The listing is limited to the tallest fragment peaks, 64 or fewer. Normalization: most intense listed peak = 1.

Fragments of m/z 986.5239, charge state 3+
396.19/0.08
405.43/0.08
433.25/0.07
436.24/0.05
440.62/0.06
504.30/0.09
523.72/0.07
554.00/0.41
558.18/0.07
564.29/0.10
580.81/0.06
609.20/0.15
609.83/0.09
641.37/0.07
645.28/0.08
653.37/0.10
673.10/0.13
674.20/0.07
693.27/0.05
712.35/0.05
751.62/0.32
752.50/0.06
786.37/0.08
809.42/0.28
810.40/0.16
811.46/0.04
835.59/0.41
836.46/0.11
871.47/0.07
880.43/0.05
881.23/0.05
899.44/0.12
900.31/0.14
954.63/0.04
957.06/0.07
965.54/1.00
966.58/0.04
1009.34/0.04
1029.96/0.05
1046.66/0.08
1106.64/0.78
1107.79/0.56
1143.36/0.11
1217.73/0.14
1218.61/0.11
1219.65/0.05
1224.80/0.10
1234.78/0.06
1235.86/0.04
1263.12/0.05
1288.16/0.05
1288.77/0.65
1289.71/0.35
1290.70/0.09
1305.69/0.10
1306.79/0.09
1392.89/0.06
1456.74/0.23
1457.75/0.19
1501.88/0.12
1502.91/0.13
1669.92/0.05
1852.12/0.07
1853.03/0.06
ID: [TMT6plex]-NVDDLLM[Oxidation]GGGAPAPVAQPEAPAHAGK[TMT6plex], 99%
Modified residues: a TMT 6/10/11-plex tag on the N-terminus, oxidation on M7 and a TMT 6/10/11-plex tag on K26
Calculated mass: 2956.5482 Da
Precursor mass error: +0.6 ppm
Share of listed intensity explained: 69%
Bond coverage: 16 of 25
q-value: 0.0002
Source protein: 60S acidic ribosomal protein P1 (PAPYR_11748, A0ABQ8U5K9)
Taxon: Paratrimastix pyriformis
Order taken from the database: N1-D3, G8-A11, P12-A13, P14-V15, P18-E19, G25-K26
Ions assigned: 433.25 is y2 | 504.30 is y3 | 641.37 is y4 | 712.35 is y5 | 809.42 is y6 | 405.43 is y6²⁺ | 880.43 is y7 | 1106.64 is y9 | 554.00 is y9²⁺ | 1234.78 is y10 | 1305.69 is y11 | 653.37 is y11²⁺ | 1501.88 is y13 | 751.62 is y13²⁺ | 1669.92 is y15 | 835.59 is y15²⁺ | 1029.96 is y20²⁺ | 1143.36 is y22²⁺ | 558.18 is b3 | 673.10 is b4 | 786.37 is b5 | 1046.66 is b7 | 1288.77 is b11 | 1456.74 is b13 | 1852.12 is b17 | 1263.12 is b24²⁺ | 899.44 is b6 or y17²⁺ | 1217.73 is b10 or y10-NH3 | 674.20 is b4 isotope | 810.40 is y6 isotope | 1107.79 is y9 isotope | 1235.86 is y10 isotope | 1289.71 is b11 isotope | 1306.79 is y11 isotope | 1457.75 is b13 isotope | 1502.91 is y13 isotope | 1853.03 is b17 isotope

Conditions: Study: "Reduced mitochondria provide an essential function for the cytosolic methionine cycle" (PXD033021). Taxonomy: Paratrimastix pyriformis. Sample details: material: cells; tmt channels: differential centrifugation subcellular fractions (LOPIT). The digesting enzyme was trypsin. Fragmentation by CID; spectra measured on Orbitrap Fusion. Expect fragment mass errors of up to 0.5 m/z.